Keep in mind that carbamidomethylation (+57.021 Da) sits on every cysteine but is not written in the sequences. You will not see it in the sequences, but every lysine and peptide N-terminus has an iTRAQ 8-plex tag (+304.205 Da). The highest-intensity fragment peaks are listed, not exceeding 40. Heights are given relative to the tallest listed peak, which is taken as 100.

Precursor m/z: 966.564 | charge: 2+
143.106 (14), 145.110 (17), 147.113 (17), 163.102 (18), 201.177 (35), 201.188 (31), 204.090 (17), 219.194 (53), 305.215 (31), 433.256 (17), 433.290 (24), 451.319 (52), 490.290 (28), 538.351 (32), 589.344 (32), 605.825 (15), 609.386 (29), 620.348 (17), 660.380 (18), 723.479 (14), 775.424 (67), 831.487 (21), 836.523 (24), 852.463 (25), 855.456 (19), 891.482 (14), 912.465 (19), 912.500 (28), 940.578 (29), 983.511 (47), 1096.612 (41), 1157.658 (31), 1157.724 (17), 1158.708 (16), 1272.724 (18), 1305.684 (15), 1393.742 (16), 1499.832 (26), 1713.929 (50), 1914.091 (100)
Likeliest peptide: QGVADHAINLASK
Chance of being right: 99%
Modifications: only the fixed ones; Calculated monoisotopic mass: 1931.1050 Da; Matched intensity: 39%; Bonds covered: 11 of 12; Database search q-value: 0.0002; Residues the ladder does not order: V3-A4
Peak labels:
775.42,b5
451.32,y1
983.51,b7
1096.61,b8
538.35,y2
305.22,tag ion
609.39,y3
912.50,b6
490.29,b2
1499.83,y12
836.52,y5
1272.72,y9
605.83,b9++

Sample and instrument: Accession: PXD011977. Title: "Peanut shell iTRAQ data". The sample originates from Arachis hypogaea. Recorded for this sample: run type: fraction series; material: shell; extract: high-pH reversed-phase peptide fraction; itraq channels: mixed treatment conditions. Protein digestion was performed with trypsin. The instrument in this experiment was TripleTOF 5600.